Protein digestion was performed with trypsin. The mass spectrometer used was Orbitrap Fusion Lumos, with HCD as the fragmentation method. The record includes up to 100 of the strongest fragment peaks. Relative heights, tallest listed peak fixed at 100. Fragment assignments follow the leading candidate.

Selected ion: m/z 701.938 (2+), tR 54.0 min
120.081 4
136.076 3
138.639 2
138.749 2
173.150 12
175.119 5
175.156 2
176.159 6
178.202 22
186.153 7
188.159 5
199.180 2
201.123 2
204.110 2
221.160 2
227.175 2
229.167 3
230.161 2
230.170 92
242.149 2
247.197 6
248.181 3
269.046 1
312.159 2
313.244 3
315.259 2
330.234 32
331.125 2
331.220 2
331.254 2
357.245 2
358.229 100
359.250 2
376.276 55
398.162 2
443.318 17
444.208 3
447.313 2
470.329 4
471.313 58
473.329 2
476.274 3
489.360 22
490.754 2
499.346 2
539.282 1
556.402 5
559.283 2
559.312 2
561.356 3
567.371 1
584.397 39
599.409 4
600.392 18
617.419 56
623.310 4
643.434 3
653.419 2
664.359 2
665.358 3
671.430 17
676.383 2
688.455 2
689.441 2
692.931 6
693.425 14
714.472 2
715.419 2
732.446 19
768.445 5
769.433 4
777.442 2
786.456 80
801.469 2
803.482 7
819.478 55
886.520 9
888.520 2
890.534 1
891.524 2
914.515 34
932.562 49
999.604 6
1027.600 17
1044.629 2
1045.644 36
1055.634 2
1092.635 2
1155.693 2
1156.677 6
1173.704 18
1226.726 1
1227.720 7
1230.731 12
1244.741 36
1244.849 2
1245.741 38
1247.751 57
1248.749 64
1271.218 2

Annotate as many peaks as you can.
376.276 (y1 +K(tmt)), 489.360 (y2 +L), 617.419 (y3 +Q), 732.446 (y4 +D), 819.478 (y5 +S), 932.562 (y6 +L), 1045.644 (y7 +I), 358.229 (b1 +(tmt)-Q), 471.313 (b2 +I), 584.397 (b3 +L), 671.430 (b4 +S), 786.456 (b5 +D), 914.515 (b6 +Q), 1027.600 (b7 +L), 359.250 (y1-NH3), 599.409 (y3-H2O), 600.392 (y3-NH3), 715.419 (y4-NH3), 801.469 (y5-H2O), 567.371 (b3-NH3), 653.419 (b4-H2O), 768.445 (b5-H2O), 769.433 (b5-NH3), 330.234 (a1), 443.318 (a2), 556.402 (a3), 643.434 (a4), 886.520 (a6), 999.604 (a7), 692.931 (precursor-H2O^2), 693.425 (precursor-NH3^2), 199.180 (internal-IL-CO), 201.123 (internal-LS), 227.175 (internal-IL), 242.149 (internal-QL), 331.125 (internal-SDQ), 444.208 (internal-LSDQ), 230.170 (intact tag)

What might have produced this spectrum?
(tmt)-QILSDQLK(tmt)
Confidence: 99%

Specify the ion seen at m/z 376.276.
m/z 376.276, ion y1, the last residue (K), charge 1+.

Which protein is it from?
Intersectin-1 (Itsn1, Q9Z0R4), residues 545 to 552.

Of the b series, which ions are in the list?
b1, b2, b3, b4, b5, b6 and b7.

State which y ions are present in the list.
y1, y2, y3, y4, y5, y6 and y7.